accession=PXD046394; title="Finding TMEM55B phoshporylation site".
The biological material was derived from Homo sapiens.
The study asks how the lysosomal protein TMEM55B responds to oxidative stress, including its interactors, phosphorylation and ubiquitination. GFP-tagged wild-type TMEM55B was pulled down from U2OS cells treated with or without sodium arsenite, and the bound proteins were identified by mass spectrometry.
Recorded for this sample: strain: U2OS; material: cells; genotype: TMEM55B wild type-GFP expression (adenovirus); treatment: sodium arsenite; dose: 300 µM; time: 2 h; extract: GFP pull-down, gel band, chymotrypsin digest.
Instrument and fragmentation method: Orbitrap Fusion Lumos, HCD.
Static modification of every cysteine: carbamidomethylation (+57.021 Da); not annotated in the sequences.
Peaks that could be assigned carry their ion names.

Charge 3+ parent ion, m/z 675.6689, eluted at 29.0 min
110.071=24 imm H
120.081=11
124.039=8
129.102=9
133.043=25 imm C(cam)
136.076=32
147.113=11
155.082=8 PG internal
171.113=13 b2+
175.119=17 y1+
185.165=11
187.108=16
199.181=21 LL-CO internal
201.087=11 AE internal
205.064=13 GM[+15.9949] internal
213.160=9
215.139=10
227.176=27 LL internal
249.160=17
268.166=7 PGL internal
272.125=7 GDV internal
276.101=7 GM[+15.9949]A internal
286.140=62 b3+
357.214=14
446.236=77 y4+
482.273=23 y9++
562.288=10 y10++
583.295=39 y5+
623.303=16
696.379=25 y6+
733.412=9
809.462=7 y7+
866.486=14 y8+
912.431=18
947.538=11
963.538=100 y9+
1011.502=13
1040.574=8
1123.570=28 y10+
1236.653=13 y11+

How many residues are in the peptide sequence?
Residue count: 19.

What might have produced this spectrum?
LGDVGM[+15.9949]AELCPGLLHPSSR, 0.99

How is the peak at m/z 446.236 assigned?
Ion: y4+. m/z: 446.236. Corresponds to the last 4 residues (PSSR), charge 1+.

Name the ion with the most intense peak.
The peak at m/z 963.538 is assigned to y9+, which represents the last 9 residues (PGLLHPSSR), charge 1+.